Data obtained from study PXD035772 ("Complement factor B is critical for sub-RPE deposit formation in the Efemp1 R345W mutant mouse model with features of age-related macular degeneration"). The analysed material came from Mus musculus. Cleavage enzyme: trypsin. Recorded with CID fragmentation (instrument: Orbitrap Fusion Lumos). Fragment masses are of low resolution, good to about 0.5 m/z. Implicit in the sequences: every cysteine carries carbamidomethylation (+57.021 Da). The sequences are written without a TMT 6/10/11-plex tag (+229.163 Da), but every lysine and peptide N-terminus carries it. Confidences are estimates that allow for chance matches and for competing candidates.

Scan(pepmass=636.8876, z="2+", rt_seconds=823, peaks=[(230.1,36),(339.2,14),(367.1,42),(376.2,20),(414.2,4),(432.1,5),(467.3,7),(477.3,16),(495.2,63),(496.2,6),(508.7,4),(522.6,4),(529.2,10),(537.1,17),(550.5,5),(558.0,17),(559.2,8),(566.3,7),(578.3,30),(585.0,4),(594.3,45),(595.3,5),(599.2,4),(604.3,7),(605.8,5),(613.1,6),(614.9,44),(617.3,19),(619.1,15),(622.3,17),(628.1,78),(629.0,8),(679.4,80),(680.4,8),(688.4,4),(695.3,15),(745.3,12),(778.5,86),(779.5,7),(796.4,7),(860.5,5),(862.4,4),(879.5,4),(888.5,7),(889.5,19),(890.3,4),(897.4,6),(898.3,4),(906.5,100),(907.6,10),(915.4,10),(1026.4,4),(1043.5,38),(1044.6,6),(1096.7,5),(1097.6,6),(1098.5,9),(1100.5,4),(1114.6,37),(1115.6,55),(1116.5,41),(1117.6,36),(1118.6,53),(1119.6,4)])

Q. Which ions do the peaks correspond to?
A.
376.2: y1+
578.3: y3+
679.4: y4+
778.5: y5+
906.5: y6+
367.1: b1+
495.2: b2+
594.3: b3+
695.3: b4+
796.4: b5+
897.4: b6+
888.5: y6-H2O+
889.5: y6-NH3+
879.5: b6-H2O+
339.2: a1+
467.3: a2+
566.3: a3+
477.3: y2+ or b2-H2O+
628.1: p-H2O++
496.2: b2+ 13C
595.3: b3+ 13C
680.4: y4+ 13C
890.3: y6-NH3+ 13C
898.3: b6+ 13C
907.6: y6+ 13C

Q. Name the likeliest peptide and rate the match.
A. HQVTTTK
Assignment confidence: 0.99

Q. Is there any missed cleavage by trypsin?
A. There are none.

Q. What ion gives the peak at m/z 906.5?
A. m/z 906.5 corresponds to y6+, i.e. the last 6 residues (QVTTTK), charge 1+.